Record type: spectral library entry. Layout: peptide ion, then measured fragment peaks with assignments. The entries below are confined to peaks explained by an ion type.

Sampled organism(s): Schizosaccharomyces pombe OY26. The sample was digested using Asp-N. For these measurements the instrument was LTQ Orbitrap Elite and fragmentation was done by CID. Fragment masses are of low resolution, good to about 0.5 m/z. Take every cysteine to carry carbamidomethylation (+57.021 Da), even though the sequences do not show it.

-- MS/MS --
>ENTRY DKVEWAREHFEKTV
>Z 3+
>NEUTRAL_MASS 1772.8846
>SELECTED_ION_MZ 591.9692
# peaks
[226.10,12.8%] b2-H2O
[244.14,7.7%] b2
[343.22,6.4%] b3
[552.97,38.3%] b13³⁺
[553.84,72.6%] y13³⁺
[559.12,23.1%] y9²⁺
[623.41,6.2%] y5
[650.04,16.3%] b10²⁺
[651.94,30.8%] y10²⁺
[658.13,24.0%] b5
[714.54,24.2%] b11²⁺
[729.26,9.7%] b6
[766.30,88.0%] y12²⁺
[778.82,100.0%] b12²⁺
[829.00,6.4%] b13²⁺
Conf.: high, 99%

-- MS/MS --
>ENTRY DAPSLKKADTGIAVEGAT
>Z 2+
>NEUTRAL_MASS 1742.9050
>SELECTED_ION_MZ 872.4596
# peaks
[371.21,15.2%] b4
[377.18,17.4%] y4
[466.16,25.8%] b5-H2O
[476.11,15.7%] y5
[740.33,24.6%] b7
[779.46,55.0%] y16²⁺
[793.32,19.6%] b8-H2O
[811.25,19.0%] b8
[813.00,56.7%] b17²⁺
[815.13,100.0%] y17²⁺
[818.42,19.3%] y9
[926.36,51.1%] b9
[927.40,32.9%] b9 M+1
[1027.46,14.6%] b10
[1084.44,18.3%] b11
[1132.65,19.0%] y12
[1197.62,45.3%] b12
[1198.60,18.1%] b12 M+1
[1268.56,28.2%] b13
[1269.59,19.9%] b13 M+1
[1367.68,34.8%] b14
[1368.68,20.6%] b14 M+1
Conf.: high, 99%

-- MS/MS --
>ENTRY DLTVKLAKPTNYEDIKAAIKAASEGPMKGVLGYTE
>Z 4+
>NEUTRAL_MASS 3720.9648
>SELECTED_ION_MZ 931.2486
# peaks
[312.15,23.2%] b3-H2O
[411.31,24.6%] b4-H2O
[652.46,17.3%] b6-H2O
[670.43,26.9%] b6
[741.48,30.4%] b7
[795.26,43.5%] b14²⁺
[815.17,37.9%] b23³⁺
[869.89,100.0%] b8
[877.05,30.2%] b25³⁺
[951.41,17.6%] b17²⁺
[1043.05,20.2%] b19²⁺
[1085.54,27.3%] b31³⁺
[1094.56,30.0%] y10
[1104.66,36.6%] b32³⁺
[1107.21,20.2%] b20²⁺
[1142.90,16.7%] b21²⁺
[1151.69,35.8%] y11
[1192.68,19.5%] b34³⁺
Conf.: high, 99%